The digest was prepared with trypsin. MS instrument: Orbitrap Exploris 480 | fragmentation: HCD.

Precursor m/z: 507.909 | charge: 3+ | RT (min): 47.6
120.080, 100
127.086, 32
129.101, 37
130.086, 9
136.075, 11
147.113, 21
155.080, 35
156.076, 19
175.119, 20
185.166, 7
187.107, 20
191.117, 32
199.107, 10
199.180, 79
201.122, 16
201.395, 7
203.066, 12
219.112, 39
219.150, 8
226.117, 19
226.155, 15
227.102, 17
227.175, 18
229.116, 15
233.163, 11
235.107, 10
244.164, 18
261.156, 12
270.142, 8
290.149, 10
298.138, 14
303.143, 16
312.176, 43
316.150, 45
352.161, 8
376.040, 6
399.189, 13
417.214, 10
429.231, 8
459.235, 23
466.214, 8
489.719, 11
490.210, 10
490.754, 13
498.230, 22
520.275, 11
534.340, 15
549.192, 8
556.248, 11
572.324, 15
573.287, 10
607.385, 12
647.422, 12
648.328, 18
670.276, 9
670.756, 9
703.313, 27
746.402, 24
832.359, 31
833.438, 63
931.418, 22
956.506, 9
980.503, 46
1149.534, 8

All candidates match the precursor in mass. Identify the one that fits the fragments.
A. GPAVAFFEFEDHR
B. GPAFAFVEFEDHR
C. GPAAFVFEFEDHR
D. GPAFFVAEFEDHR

Answer B: GPAFAFVEFEDHR.

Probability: 99%
Fragment annotation:
* 175.119 = y1 +R
* 312.176 = y2 +H
* 556.248 = y4 +ED
* 703.313 = y5 +F
* 352.161 = y5++
* 832.359 = y6 +E
* 931.418 = y7 +V
* 466.214 = y7++
* 1149.534 = y9 +AF
* 155.080 = b2 +GP
* 226.117 = b3 +A
* 573.287 = b6-H2O
* 127.086 = a2
* 290.149 = internal AFA
* 120.080 = immonium F